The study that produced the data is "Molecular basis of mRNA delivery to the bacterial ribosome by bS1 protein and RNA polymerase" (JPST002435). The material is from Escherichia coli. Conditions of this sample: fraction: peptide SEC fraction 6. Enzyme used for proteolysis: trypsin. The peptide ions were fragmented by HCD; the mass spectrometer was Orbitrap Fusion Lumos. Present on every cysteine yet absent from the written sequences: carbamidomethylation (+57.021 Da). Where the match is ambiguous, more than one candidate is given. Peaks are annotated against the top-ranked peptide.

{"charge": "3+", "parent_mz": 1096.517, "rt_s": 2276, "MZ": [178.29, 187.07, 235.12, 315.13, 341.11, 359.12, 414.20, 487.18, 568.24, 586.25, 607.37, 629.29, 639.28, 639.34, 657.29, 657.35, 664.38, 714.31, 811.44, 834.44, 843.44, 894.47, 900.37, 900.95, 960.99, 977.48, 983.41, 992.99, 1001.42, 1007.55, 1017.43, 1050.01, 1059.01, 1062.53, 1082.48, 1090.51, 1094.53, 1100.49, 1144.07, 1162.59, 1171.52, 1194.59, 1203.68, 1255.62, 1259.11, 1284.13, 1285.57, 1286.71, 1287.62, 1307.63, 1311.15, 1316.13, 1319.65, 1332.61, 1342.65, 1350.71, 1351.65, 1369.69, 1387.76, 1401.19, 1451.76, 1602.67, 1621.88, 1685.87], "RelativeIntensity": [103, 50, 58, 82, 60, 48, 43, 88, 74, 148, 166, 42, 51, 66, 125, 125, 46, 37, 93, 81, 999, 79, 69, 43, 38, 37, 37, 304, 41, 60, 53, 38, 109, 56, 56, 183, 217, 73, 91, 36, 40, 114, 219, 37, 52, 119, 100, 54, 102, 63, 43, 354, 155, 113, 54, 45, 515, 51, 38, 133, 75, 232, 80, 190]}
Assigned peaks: 843.44 -> y15²⁺, 1351.65 -> y25²⁺, 1316.13 -> y24²⁺, 992.99 -> y17-H2O²⁺, 1602.67 -> b16, 1203.68 -> y11, 1094.53 -> y19²⁺, 1685.87 -> y15, 1090.51 -> precursor-H2O³⁺, 1319.65 -> y25-CH4SO²⁺, 586.25 -> b6, 1401.19 -> y26²⁺, 657.29 -> b7, 1284.13 -> y24-CH4SO²⁺, 1194.59 -> y21²⁺, 1059.01 -> y18²⁺, 1287.62 -> y23²⁺, 1285.57 -> b14, 811.44 -> y15-CH4SO²⁺, 1144.07 -> y20²⁺, 487.18 -> b5, 315.13 -> internal GEQ, 834.44 -> y15-H2O²⁺, 1621.88 -> y15-CH4SO, 894.47 -> y8, 1451.76 -> y13, 568.24 -> b6-H2O, 1100.49 -> b12, 900.37 -> b10, 1307.63 -> y24-NH3²⁺, 341.11 -> b4-H2O, 1007.55 -> y9, 235.12 -> internal PH, 1082.48 -> b12-H2O, 1062.53 -> y19-CH4SO²⁺, 1342.65 -> y25-H2O²⁺, 1286.71 -> y12-CH4SO, 1259.11 -> y22²⁺, 639.28 -> b7-H2O, 187.07 -> internal GE, 359.12 -> b4, 664.38 -> y6, 1350.71 -> y12, 414.20 -> internal GEQV, 900.95 -> y16²⁺, 629.29 -> a7, 1001.42 -> b11, 1171.52 -> b13, 1050.01 -> y18-H2O²⁺, 1387.76 -> y13-CH4SO, 1255.62 -> y23-CH4SO²⁺, 983.41 -> b11-H2O, 714.31 -> b8, 1162.59 -> y21-CH4SO²⁺
Leading candidate: GDGEQVAGGETVANW[+15.9949]DPHTM[+15.9949]PVITEVSGFVR (90%)
Calculated mass: 3286.5201 Da | Intensity explained: 89% | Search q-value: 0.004 | Measured neutral mass: 3286.529 Da | Residues whose order the peaks leave open: G1-E4, P17-H18, P21-V22, T24-E25, V26-R31